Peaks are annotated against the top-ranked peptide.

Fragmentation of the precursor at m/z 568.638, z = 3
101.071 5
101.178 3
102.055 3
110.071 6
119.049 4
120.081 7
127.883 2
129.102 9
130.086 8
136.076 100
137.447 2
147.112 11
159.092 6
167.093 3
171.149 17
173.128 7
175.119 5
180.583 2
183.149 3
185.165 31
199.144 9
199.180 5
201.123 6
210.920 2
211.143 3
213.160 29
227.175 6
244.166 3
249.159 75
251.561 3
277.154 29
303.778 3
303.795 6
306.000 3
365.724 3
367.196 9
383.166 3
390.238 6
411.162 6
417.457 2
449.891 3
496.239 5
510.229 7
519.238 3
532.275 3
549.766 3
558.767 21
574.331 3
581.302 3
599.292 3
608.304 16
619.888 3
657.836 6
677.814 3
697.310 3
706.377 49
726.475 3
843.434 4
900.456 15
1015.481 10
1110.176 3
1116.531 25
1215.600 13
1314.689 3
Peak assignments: y1 (147.112), y3 (367.196), y4 (496.239), y6 (706.377), y7 (843.434), y8 (900.456), y9 (1015.481), y10 (1116.531), y10 2+ (558.767), y11 (1215.600), y11 2+ (608.304), y12 2+ (657.836), b2 (277.154), b3 (390.238), y1-H2O (129.102), y1-NH3 (130.086), y10-H2O 2+ (549.766), y11-H2O 2+ (599.292), a2 (249.159), int VV-CO (171.149), int VT-CO (173.128), int PL-CO (183.149), int IV-CO (185.165), int VV (199.144), int LI-CO (199.180), int VT (201.123), int PL (211.143), int IV (213.160), int LI (227.175), int TDGH (411.162), imm E (102.055), imm H (110.071), imm Y (136.076)
Peptide matches:
- YLIVVTDGHPLEGYK, 99%
Modifications: none; Formula: C80H122N18O23; Intensity explained: 84%; Source protein: Collagen alpha-1(VI) chain (COL6A1, P12109); Residues: 152-166; Protein's organism: Homo sapiens; Neutral mass: 1702.892 Da

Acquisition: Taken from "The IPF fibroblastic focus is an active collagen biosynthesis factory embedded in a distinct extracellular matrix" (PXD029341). The sample was obtained from Homo sapiens. Sample details: material: lung tissue, laser capture microdissected; clinical group: idiopathic pulmonary fibrosis. Proteins were digested with trypsin. For these measurements the instrument was Q Exactive HF and fragmentation was done by HCD.